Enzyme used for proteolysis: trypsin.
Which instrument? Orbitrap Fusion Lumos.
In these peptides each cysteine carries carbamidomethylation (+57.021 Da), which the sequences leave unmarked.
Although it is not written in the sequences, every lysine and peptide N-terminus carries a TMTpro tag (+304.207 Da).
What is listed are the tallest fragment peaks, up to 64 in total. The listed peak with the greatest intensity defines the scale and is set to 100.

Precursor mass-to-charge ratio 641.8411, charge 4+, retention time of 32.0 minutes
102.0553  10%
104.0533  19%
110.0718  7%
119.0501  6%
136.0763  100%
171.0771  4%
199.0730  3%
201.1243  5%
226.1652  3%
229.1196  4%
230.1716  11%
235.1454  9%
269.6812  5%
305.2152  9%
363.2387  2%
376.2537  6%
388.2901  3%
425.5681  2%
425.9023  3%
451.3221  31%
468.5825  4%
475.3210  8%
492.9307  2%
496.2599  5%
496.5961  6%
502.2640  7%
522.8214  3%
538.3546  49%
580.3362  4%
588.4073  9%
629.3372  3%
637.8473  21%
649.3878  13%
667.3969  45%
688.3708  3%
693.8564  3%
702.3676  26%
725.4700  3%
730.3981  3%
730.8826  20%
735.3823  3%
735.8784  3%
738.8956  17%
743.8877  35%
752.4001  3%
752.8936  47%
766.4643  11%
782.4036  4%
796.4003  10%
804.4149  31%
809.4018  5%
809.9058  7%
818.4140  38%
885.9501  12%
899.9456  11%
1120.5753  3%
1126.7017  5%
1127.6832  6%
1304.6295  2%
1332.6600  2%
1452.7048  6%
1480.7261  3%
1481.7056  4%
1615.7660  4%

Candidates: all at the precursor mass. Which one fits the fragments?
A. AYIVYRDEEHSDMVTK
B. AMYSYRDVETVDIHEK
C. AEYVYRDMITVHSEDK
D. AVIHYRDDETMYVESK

D. The b and y ions that match come to 3 for A, 5 for B, 4 for C and 21 for D.

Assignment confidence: 99%
Assigned peaks: [(451.3221, "y1"), (226.1652, "y1(2+)"), (538.3546, "y2"), (269.6812, "y2(2+)"), (667.3969, "y3"), (766.4643, "y4"), (376.2537, "b1"), (475.3210, "b2"), (588.4073, "b3"), (725.4700, "b4"), (363.2387, "b4(2+)"), (522.8214, "b6(2+)"), (580.3362, "b7(2+)"), (637.8473, "b8(2+)"), (425.5681, "b8(3+)"), (702.3676, "b9(2+)"), (468.5825, "b9(3+)"), (752.8936, "b10(2+)"), (502.2640, "b10(3+)"), (818.4140, "b11(2+)"), (899.9456, "b12(2+)"), (649.3878, "y3-H2O"), (629.3372, "b8-NH3(2+)"), (693.8564, "b9-NH3(2+)"), (743.8877, "b10-H2O(2+)"), (809.4018, "b11-H2O(2+)"), (809.9058, "b11-NH3(2+)"), (201.1243, "VE-CO internal"), (229.1196, "VE internal"), (102.0553, "imm E"), (104.0533, "imm M"), (110.0718, "imm H"), (136.0763, "imm Y"), (305.2152, "whole tag"), (425.9023, "b8(3+) 13C")]